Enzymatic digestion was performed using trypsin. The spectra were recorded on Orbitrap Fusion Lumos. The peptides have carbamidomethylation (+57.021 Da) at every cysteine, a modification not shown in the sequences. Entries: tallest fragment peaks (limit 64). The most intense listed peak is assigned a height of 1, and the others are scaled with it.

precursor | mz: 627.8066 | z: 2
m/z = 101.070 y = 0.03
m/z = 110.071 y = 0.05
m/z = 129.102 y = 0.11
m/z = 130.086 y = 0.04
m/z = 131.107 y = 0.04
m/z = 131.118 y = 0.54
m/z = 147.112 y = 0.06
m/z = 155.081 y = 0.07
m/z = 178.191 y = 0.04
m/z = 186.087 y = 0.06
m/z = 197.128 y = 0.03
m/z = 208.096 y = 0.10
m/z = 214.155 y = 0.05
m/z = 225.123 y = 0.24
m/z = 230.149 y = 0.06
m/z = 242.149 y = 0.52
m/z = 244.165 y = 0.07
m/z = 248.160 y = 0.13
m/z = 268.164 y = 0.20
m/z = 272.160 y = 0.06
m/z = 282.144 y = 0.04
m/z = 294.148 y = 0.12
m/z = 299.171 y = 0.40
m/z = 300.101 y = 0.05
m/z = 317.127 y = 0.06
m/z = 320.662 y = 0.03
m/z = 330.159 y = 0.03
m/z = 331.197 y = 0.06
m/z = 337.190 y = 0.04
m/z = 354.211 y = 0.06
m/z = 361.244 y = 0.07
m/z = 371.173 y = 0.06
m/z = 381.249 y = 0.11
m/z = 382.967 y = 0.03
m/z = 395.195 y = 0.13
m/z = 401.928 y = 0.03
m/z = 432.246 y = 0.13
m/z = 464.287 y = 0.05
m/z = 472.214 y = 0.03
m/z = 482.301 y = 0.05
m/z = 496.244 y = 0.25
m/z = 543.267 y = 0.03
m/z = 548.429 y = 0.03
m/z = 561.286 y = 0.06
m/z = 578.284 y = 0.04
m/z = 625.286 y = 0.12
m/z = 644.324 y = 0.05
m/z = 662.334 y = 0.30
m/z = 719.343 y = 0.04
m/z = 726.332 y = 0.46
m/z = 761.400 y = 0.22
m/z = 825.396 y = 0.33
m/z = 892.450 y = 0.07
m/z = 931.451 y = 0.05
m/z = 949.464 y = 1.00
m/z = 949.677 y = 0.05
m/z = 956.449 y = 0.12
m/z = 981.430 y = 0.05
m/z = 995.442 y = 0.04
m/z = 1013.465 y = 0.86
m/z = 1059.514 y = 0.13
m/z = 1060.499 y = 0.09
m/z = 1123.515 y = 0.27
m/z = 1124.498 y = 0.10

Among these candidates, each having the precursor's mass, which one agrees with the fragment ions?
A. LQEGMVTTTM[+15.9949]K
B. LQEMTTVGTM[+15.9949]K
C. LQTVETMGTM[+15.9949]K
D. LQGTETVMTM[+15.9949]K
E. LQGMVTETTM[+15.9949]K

LQGMVTETTM[+15.9949]K, candidate E. The counts of b and y ions that match are 6 for A, 5 for B, 5 for C, 7 for D and 11 for E.

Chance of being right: 99%
Marked peaks: {"y1": 147.112, "y2": 294.148, "y3": 395.195, "y4": 496.244, "y5": 625.286, "y6": 726.332, "y7": 825.396, "y8": 956.449, "y9": 1013.465, "b2": 242.149, "b3": 299.171, "y1-H2O": 129.102, "y1-NH3": 130.086, "y2-CH4SO": 230.149, "y3-CH4SO": 331.197, "y4-CH4SO": 432.246, "y5-CH4SO": 561.286, "y6-CH4SO": 662.334, "y7-CH4SO": 761.400, "y8-CH4SO": 892.450, "y9-CH4SO": 949.464, "y9-H2O": 995.442, "y10-H2O": 1123.515, "y10-NH3": 1124.498, "b2-NH3": 225.123, "b3-NH3": 282.144, "a2": 214.155, "int QG": 186.087, "int QGM": 317.127, "Q immonium": 101.070}